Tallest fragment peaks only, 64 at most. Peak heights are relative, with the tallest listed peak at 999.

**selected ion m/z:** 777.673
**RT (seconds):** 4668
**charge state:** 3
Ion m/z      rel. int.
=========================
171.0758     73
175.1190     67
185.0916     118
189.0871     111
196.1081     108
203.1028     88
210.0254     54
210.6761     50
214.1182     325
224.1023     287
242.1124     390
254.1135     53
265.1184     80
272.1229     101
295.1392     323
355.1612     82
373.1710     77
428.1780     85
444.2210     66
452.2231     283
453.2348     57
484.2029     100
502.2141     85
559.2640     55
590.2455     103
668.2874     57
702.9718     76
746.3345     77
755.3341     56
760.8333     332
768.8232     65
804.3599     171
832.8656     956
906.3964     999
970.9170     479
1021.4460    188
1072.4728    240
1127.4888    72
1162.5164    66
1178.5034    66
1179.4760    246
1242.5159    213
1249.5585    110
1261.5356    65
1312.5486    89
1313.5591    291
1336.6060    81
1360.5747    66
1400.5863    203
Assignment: STTTEFGSGQRPPNC(cam)SGDYNR (prob. 99%)
Chemical formula: C94H143N31O37S | Calculated monoisotopic mass: 2329.9982 Da | Share of listed intensity explained: 55% | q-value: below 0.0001 | From protein: Afadin (TRIADDRAFT_170, B3RXP4) | Protein positions: 388-408
Assigned peaks: 906.3964 -> y(16)^2; 832.8656 -> y(15)^2; 970.9170 -> y(17)^2; 760.8333 -> y(13)^2; 452.2231 -> y(3); 1179.4760 -> y(10); 1021.4460 -> y(18)^2; 804.3599 -> y(14)^2; 185.0916 -> int(TT-H2O); 189.0871 -> b(2); 1249.5585 -> b(12); 590.2455 -> y(10)^2; 272.1229 -> b(3)-H2O; 203.1028 -> int(TT); 502.2141 -> b(5)-H2O; 373.1710 -> b(4)-H2O; 171.0758 -> b(2)-H2O; 175.1190 -> y(1); 668.2874 -> y(11)^2

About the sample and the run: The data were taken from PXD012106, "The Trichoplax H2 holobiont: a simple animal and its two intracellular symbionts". The biological material was derived from Trichoplax sp. H2. The sample: material: whole animals. Protein digestion was performed with trypsin. The fragmentation method was HCD, and the measurements were made on Q Exactive.